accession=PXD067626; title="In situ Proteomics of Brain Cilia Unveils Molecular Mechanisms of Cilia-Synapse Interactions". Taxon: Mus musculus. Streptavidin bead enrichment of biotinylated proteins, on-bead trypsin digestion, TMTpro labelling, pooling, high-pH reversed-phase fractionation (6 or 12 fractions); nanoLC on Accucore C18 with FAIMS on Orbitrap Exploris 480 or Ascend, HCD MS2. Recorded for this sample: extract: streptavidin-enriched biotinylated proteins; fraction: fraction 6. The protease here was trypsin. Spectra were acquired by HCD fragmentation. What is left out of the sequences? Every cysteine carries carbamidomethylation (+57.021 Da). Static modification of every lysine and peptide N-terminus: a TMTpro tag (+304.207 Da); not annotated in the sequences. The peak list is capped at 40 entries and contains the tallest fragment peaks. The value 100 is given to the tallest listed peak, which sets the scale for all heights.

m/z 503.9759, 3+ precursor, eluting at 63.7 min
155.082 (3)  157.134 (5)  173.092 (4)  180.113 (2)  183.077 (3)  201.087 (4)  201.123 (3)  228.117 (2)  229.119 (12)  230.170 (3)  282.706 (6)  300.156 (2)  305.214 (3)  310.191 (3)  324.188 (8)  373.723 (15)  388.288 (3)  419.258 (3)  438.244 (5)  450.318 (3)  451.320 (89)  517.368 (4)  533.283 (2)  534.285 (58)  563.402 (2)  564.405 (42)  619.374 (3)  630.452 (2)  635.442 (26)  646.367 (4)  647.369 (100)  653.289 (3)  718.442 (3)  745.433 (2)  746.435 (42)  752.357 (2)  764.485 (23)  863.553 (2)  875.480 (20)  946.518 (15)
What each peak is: 173.092 [int EA-CO], 183.077 [int EA-H2O], 201.087 [int EA], 201.123 [int DL-CO], 229.119 [int DL], 282.706 [y2^2], 300.156 [int VEA], 305.214 [intact tag], 419.258 [b1], 451.320 [y1], 534.285 [b2], 564.405 [y2], 619.374 [a3], 635.442 [y3], 647.369 [b3], 718.442 [a4], 746.435 [b4], 764.485 [y4], 863.553 [y5], 875.480 [b5], 946.518 [b6]
Leading candidate: NDLVEALK (99%)
Elemental formula: C55[13C]14H118N12[15N]4O20; Theoretical neutral mass: 1508.9059 Da; Precursor error: -0.0 ppm; Explained intensity: 86%; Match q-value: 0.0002; Observed mass: 1508.906 Da